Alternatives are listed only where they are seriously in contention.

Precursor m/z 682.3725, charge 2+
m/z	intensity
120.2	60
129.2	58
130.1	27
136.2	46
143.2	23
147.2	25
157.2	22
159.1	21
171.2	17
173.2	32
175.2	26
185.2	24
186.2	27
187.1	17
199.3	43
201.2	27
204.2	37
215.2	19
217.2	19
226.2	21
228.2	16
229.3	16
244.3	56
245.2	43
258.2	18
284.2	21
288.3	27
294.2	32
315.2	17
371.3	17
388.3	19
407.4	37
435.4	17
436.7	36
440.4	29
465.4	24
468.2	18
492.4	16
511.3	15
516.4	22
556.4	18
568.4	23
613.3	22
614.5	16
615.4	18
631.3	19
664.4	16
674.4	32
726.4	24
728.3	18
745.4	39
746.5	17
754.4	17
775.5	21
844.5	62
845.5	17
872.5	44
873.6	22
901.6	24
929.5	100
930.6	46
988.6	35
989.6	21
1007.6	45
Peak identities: 129.2 = y1-H2O, 147.2 = y1, 186.2 = y2-H2O, 204.2 = y2, 294.2 = a3, 371.3 = y4-NH3, 388.3 = y4, 435.4 = b4, 436.7 = y8²⁺, 465.4 = y9²⁺, 492.4 = b5, 516.4 = y5, 615.4 = y6, 775.5 = y7, 872.5 = y8, 873.6 = y8+i, 929.5 = y9, 930.6 = y9+i
Likeliest peptide: [Gln->pyro-Glu]-QPIIGPC[Carbamidomethyl]VQAIGK, firm
PTMs: cyclisation to pyroglutamate on the N-terminus and carbamidomethylation on C7 | Formula: C61H102N16O17S | Explained intensity: 32% | Backbone bonds with an ion: 8 of 12 | Measured neutral mass: 1362.730 Da | Order not fixed by the main ion series: Q1-I4, A10-I11

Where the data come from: The biological material was derived from Exaiptasia diaphana. The sample: material: host tissue fraction (symbionts removed). Digestion protease: trypsin. Note that the data were acquired on Orbitrap Fusion Lumos with HCD fragmentation. Fragment tolerance: 0.5 m/z.